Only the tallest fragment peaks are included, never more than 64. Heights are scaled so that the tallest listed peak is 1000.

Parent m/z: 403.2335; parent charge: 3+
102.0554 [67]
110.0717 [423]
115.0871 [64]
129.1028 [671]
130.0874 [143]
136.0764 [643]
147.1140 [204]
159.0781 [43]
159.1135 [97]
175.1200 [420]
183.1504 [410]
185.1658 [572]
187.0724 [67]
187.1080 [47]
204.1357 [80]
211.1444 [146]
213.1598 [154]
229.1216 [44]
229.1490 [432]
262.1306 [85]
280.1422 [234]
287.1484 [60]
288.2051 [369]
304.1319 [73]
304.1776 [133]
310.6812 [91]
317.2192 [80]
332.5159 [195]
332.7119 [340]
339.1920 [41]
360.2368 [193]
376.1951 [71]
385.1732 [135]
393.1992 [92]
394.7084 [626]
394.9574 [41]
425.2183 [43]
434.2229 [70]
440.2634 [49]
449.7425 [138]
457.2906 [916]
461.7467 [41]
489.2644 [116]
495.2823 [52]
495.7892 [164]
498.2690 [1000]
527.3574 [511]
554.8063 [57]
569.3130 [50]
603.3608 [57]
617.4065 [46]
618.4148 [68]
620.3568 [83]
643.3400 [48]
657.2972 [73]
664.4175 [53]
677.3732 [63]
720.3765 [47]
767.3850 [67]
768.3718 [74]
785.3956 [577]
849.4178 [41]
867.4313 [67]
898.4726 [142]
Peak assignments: [(102.0554, "imm(E)"), (110.0717, "imm(H)"), (129.1028, "y1-H2O"), (130.0874, "y1-NH3"), (147.1140, "y1"), (185.1658, "a2"), (213.1598, "b2"), (332.5159, "y8+++"), (393.1992, "y6++"), (449.7425, "y7++"), (489.2644, "y8-H2O++"), (498.2690, "y8++"), (554.8063, "y9++"), (569.3130, "y4"), (720.3765, "int. PISERH"), (767.3850, "y6-H2O"), (768.3718, "y6-NH3"), (785.3956, "y6"), (898.4726, "y7")]
Possible peptides: {"VLPISERHEK": "99%"}
Modified residues: none
Explained intensity: 39%
Backbone bonds with an ion: 6 of 9
Source protein: Threonine--tRNA ligase (thrS, A0A8S0Y1T8)
Position in protein: 542-551
Taxon: Acididesulfobacillus acetoxydans

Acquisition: The sample was sourced from Acididesulfobacillus acetoxydans. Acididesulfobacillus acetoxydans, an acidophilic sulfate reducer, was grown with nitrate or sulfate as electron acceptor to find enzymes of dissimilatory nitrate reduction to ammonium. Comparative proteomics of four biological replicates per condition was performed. Sample details: strain: DSM 29876; material: cells; medium: anoxic basal medium with glycerol and yeast extract; time: mid-exponential phase; treatment: sulfate as electron acceptor (20 mM sulfate). The protease here was trypsin. Mass spectrometer: Orbitrap Exploris 480. Fragmentation method: HCD.